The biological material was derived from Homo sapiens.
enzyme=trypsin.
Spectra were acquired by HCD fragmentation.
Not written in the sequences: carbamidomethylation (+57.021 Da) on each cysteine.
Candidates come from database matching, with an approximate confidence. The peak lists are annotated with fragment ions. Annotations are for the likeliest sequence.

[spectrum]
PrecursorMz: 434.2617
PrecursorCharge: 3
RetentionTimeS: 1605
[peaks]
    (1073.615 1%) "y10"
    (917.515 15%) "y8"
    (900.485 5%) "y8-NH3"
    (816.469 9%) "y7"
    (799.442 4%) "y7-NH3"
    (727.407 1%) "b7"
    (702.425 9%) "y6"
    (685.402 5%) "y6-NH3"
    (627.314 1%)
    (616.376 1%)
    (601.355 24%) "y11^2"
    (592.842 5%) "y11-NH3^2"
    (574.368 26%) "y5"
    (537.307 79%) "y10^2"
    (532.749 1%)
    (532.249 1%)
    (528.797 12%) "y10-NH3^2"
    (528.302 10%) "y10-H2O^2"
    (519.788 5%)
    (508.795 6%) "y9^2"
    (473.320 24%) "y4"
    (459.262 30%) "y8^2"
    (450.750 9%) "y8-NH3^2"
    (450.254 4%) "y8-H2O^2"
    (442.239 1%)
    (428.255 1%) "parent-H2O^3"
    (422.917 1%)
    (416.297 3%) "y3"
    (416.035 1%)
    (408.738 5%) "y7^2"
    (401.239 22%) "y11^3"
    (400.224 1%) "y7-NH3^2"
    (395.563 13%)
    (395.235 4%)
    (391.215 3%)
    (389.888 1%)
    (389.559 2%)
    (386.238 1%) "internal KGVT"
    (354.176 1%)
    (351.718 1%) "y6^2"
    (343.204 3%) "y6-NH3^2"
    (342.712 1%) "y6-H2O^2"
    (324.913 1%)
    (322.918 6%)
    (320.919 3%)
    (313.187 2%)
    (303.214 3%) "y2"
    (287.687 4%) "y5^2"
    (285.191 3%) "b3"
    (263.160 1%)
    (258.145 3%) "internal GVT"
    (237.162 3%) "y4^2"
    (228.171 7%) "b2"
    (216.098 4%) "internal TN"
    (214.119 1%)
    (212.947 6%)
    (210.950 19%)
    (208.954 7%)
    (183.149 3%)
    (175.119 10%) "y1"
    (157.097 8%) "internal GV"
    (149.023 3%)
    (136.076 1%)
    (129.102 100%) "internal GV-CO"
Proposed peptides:
* VKGVTNQTGLKR | 99%
Mods: none
Formula: C55H101N19O17
Theoretical neutral mass: 1299.7623 Da
Precursor error: +0.8 ppm
Intensity explained: 83%
Bond coverage: 11 of 11
Protein match: Probable U3 small nucleolar RNA-associated protein 11 (UTP11, Q9Y3A2)
Location: 179-190
Residues whose order the peaks leave open: none